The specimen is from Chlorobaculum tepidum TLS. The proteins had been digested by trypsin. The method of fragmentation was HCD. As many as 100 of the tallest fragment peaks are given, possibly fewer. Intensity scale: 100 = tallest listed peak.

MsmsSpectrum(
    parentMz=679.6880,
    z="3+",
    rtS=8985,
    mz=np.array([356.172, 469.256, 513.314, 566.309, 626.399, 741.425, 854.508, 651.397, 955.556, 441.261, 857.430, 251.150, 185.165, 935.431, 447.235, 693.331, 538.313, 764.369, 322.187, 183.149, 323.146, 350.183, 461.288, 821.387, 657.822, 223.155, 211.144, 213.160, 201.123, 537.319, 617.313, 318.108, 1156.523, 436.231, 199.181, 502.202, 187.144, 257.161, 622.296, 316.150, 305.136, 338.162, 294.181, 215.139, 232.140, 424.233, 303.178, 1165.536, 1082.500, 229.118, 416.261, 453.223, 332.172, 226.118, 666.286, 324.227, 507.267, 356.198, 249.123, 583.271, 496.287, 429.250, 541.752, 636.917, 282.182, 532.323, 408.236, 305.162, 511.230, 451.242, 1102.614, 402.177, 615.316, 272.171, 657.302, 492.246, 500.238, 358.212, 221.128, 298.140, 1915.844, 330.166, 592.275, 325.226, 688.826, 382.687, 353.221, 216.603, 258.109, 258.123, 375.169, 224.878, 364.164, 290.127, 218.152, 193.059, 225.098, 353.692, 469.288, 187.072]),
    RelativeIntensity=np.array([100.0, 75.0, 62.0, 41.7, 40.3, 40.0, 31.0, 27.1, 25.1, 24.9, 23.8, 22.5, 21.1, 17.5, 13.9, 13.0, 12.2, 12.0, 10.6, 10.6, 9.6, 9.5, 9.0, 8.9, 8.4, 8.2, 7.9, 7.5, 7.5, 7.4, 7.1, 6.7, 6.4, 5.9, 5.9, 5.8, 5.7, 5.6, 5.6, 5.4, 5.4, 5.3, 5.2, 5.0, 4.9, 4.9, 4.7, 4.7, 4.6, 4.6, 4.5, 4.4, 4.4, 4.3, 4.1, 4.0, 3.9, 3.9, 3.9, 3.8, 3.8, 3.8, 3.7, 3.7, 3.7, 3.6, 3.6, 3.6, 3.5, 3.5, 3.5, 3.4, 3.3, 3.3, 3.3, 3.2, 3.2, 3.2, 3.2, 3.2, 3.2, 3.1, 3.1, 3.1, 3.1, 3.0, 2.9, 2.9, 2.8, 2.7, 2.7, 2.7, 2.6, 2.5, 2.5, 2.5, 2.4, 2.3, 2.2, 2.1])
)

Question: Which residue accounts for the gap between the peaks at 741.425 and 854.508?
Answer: The gap comes to 113.083. The residue that fits is leucine or isoleucine (L/I), residue mass 113.084.

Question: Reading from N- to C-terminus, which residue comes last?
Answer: The residue is arginine (R).

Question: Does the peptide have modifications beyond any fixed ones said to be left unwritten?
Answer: No, none.

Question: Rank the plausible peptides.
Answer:
#1 GQHLADAAGNFTLDLPLAGR | 99%

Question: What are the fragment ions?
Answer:
ion	m/z
y2	232.140
y5^2	257.161
internal ADA	258.109
internal PLA	282.182
y3	303.178
b3-H2O	305.136
internal HLA	322.187
b3	323.146
internal LPL	324.227
internal TLD	330.166
b7-H2O^2	338.162
b8^2	382.687
a4	408.236
y4	416.261
b4	436.231
y5-NH3	496.287
b5	507.267
y5	513.314
b11^2	541.752
b12-H2O^2	583.271
b12^2	592.275
b6	622.296
y6	626.399
b7	693.331
y7	741.425
b8	764.369
b9	821.387
y8	854.508
b10	935.431
y9	955.556
b11	1082.500
b12-H2O	1165.536

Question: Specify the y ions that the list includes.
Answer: y2, y3, y4, y5, y6, y7, y8 and y9.